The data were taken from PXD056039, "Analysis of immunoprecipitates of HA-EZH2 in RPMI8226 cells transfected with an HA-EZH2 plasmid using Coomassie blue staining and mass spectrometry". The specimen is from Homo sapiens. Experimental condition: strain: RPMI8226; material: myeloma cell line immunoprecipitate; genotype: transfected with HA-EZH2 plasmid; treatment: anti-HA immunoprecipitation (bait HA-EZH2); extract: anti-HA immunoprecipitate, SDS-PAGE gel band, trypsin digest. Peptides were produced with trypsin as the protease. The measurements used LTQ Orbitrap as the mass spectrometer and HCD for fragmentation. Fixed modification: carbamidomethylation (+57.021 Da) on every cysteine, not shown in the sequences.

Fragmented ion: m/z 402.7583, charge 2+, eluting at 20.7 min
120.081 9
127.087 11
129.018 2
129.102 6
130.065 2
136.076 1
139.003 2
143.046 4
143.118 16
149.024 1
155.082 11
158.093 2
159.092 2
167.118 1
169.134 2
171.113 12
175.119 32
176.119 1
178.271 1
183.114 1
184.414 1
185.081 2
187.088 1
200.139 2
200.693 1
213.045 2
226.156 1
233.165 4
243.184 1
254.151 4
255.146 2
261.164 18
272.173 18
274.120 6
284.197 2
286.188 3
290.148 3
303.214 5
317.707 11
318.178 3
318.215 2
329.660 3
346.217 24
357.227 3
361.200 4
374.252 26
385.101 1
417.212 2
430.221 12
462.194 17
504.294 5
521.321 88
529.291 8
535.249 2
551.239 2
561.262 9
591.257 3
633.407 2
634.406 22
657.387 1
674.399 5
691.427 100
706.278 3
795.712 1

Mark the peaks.
120.08	imm F
143.12	a2
158.09	y1-NH3
171.11	b2
175.12	y1
200.14	int AK
261.16	y4 2+
284.20	b3
286.19	y2-NH3
303.21	y2
317.71	y5 2+
346.22	y6 2+
357.23	y3-NH3
374.25	y3
504.29	y4-NH3
521.32	y4
634.41	y5
674.40	y6-NH3
691.43	y6

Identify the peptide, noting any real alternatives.
* IGIFAKR (prob. 0.99)

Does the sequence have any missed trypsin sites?
Yes, 1; the enzyme did not cut after K6.

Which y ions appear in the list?
y1, y2, y3, y4, y5 and y6.

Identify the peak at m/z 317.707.
Ion y5 2+ is the peak at m/z 317.707: the last 5 residues (IFAKR), charge 2+.

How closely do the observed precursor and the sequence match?
We calculate m/z 402.7582, so the error is +0.4 ppm.